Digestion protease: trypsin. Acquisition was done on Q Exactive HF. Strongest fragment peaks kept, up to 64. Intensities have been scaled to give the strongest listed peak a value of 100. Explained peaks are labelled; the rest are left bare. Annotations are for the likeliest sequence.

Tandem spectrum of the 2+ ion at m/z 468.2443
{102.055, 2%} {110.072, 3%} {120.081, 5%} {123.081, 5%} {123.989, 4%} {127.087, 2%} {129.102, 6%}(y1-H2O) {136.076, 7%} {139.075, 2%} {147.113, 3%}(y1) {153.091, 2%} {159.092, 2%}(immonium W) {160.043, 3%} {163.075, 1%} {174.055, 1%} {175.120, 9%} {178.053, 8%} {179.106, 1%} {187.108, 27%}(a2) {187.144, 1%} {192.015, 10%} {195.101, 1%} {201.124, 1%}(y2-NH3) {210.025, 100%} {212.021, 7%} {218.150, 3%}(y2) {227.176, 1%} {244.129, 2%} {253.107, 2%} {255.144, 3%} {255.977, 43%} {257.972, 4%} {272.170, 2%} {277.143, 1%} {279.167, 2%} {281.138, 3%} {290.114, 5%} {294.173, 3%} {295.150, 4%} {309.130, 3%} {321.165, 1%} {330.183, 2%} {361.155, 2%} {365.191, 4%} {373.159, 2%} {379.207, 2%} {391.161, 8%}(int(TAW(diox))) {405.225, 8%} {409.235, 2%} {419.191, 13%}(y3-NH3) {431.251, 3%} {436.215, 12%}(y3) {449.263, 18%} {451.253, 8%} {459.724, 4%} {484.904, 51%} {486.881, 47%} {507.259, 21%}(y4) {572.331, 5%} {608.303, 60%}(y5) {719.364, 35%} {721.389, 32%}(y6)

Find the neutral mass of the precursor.
934.474 Da, from (m/z − 1.00728) × 2.

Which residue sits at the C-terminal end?
That is lysine (K).

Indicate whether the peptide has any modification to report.
Modified: yes (dioxidation on W6).

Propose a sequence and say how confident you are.
1) DVITAW(diox)AK (prob. 0.90)

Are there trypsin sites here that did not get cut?
Zero.